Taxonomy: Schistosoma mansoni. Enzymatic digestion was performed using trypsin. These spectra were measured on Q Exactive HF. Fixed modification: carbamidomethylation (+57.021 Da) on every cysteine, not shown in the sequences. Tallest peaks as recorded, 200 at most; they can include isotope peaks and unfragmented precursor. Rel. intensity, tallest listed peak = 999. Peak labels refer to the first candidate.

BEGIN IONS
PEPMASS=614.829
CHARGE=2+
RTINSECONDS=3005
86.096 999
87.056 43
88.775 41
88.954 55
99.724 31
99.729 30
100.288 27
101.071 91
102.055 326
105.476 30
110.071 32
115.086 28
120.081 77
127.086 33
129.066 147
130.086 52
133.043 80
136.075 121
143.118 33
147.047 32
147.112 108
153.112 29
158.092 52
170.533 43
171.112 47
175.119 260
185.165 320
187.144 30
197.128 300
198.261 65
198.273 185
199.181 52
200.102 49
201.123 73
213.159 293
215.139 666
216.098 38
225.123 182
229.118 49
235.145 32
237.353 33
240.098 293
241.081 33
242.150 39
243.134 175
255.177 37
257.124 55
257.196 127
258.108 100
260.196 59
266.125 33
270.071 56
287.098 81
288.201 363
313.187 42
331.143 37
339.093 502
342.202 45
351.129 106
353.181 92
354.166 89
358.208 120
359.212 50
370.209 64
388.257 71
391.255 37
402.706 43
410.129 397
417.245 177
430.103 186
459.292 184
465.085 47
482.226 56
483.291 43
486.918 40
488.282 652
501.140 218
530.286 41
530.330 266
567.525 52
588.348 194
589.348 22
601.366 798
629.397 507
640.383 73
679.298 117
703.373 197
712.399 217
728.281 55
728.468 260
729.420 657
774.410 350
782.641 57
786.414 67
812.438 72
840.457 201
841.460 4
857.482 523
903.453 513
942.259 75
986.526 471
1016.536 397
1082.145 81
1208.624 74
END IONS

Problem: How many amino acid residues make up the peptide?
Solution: Number of residues: 10.

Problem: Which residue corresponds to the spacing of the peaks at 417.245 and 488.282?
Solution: The difference is 71.037, which corresponds to alanine (A), residue mass 71.037.

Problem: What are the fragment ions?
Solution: imm. L/I 86.096, imm. Q 101.071, a1+ 102.055, y1-NH3+ 158.092, y1+ 175.119, a2+ 215.139, b2-H2O+ 225.123, int. EQ-H2O 240.098, int. QL 242.150, b2+ 243.134, int. QQ 257.124, int. EQ 258.108, y2+ 288.201, int. QLA 313.187, b3-H2O+ 354.166, int. QQL 370.209, y3+ 417.245, b4-H2O+ 482.226, y4+ 488.282, y5+ 601.366, y6-NH3+ 712.399, y6+ 729.420, y7-NH3+ 840.457, y7-NH3+ isotope 841.460, y7+ 857.482, y8+ 986.526

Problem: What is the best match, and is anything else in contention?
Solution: ELEQQLAELR [0.99]